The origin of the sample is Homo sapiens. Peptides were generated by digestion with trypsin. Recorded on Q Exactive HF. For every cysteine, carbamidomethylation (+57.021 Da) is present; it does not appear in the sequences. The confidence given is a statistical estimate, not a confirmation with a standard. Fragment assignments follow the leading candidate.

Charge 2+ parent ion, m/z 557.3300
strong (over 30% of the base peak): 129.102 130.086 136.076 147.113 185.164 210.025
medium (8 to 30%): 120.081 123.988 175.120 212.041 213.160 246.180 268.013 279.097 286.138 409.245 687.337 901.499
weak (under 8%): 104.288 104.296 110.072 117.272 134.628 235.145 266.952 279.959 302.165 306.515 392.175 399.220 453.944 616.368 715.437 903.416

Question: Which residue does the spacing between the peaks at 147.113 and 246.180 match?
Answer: The two peaks differ by 99.067; this matches valine (V), residue mass 99.068.

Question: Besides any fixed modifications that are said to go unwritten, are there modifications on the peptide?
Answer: Negative.

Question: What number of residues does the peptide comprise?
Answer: Peptide length = 10 residues.

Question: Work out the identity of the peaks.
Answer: 147.113 = y(1), 246.180 = y(2), 616.368 = y(5), 715.437 = y(6), 901.499 = y(8), 213.160 = b(2), 399.220 = b(4), 129.102 = y(1)-H2O, 130.086 = y(1)-NH3, 185.164 = a(2), 286.138 = int(VDA)

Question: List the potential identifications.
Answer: IVDAVIEQVK (prob. 0.99)

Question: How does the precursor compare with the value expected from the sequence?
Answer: The mass error is +1.2 ppm, as the calculated m/z is 557.3293.